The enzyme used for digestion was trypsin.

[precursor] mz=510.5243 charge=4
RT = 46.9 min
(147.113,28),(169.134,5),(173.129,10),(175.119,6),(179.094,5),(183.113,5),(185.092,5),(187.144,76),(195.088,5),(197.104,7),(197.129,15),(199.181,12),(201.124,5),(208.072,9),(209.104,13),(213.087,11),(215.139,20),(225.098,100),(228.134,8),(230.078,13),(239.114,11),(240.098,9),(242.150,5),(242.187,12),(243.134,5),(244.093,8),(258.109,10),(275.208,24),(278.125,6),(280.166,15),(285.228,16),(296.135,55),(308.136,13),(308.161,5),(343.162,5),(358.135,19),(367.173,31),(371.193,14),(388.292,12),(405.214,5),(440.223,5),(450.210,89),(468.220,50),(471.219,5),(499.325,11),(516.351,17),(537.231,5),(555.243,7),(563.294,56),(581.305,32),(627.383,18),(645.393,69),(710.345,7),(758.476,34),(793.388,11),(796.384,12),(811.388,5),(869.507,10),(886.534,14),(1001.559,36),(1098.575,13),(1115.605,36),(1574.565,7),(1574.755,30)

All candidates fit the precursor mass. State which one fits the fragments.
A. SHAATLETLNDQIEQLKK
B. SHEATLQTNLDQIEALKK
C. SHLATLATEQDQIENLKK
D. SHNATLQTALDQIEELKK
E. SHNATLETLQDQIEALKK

Chosen: A (SHAATLETLNDQIEQLKK).

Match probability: 99%
Peak assignments:
- 147.113: y(1)
- 187.144: int TL-CO
- 197.104: a(2)
- 197.129: int TL-H2O
- 209.104: int HA
- 215.139: int TL
- 225.098: b(2)
- 228.134: int LN
- 230.078: int ND
- 240.098: int EQ-H2O
- 242.150: int QI
- 242.187: int LK
- 243.134: int LE
- 244.093: int DQ
- 258.109: int EQ
- 275.208: y(2)
- 278.125: b(3)-H2O
- 296.135: b(3)
- 343.162: int LND
- 358.135: int NDQ
- 367.173: b(4)
- 371.193: int QIE
- 388.292: y(3)
- 440.223: a(5)
- 450.210: b(5)-H2O
- 468.220: b(5)
- 471.219: int LNDQ
- 499.325: y(4)-NH3
- 516.351: y(4)
- 563.294: b(6)-H2O
- 581.305: b(6)
- 627.383: y(5)-H2O
- 645.393: y(5)
- 710.345: b(7)
- 758.476: y(6)
- 793.388: b(8)-H2O
- 811.388: b(8)
- 869.507: y(7)-NH3
- 886.534: y(7)
- 1001.559: y(8)
- 1098.575: y(9)-NH3
- 1115.605: y(9)